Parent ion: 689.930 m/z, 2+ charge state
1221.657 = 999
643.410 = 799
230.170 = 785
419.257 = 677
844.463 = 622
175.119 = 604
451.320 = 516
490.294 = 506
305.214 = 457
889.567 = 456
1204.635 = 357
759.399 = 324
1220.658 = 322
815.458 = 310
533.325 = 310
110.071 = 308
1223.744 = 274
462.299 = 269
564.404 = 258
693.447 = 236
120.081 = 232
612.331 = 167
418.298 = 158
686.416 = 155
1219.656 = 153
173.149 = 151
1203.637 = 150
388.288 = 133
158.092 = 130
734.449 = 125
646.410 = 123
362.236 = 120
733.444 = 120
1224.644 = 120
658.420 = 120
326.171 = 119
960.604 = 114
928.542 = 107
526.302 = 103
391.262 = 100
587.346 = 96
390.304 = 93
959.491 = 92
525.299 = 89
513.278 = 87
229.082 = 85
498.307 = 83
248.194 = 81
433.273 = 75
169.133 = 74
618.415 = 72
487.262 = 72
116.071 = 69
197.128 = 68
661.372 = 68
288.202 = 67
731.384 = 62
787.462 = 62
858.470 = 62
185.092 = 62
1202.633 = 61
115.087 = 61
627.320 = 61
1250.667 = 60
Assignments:
intact tag: 305.214
int. PVE: 326.171
a1+: 391.262
b1+: 419.257
y1+: 451.320
a2+: 462.299
b2+: 490.294
y2+: 564.404
b3+: 587.346
a4+: 658.420
b4+: 686.416
y3+: 693.447
a5+: 787.462
b5+: 815.458
y5+: 889.567
b6+: 928.542
y6+: 960.604
Candidate peptides: {"[+304.2071]-NAPVELK[+304.2071]": "99%"}
Monoisotopic mass: 1377.8477 Da
Cleavages seen: 6 of 6
Observed mass: 1377.845 Da
Looks chimeric with: [+304.2071]-LDISNNQLR (2+, m/z 688.89): y1+ 175.119, y2+ 288.202, b2+ 533.325, b3+ 646.410, b4+ 733.444, y7+ 844.463, y8+ 959.491

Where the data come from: Organism of origin: Homo sapiens. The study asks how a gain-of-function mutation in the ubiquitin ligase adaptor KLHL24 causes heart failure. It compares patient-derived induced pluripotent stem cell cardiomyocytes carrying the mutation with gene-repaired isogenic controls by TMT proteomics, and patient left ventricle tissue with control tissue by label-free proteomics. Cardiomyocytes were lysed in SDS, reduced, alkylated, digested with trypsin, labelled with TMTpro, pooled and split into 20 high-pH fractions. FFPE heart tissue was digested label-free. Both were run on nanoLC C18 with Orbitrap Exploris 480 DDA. Digestion was done with trypsin. The fragmentation method was HCD, and the measurements were made on Orbitrap Exploris 480.